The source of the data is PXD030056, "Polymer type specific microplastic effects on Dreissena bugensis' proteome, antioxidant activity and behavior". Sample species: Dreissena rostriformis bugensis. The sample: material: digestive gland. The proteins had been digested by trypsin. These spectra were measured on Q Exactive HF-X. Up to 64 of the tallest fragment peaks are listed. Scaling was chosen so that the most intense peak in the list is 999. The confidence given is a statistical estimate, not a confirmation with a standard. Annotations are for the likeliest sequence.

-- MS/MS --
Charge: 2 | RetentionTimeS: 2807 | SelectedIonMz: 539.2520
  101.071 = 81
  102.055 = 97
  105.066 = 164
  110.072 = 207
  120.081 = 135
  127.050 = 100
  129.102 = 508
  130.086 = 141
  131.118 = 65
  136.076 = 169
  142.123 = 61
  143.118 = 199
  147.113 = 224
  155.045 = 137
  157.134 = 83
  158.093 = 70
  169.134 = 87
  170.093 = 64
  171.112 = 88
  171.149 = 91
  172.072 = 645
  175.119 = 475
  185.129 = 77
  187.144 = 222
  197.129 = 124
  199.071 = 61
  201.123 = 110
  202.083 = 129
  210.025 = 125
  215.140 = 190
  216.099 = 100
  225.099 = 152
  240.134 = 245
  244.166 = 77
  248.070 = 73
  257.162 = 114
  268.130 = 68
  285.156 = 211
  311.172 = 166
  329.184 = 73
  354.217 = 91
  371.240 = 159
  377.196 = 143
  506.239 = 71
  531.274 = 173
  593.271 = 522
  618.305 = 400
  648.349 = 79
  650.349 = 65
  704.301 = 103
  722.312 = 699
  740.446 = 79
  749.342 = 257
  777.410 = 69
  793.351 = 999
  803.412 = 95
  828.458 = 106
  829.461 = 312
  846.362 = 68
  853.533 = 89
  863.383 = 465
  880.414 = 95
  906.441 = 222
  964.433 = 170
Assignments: nothing assigned
Sequence: none found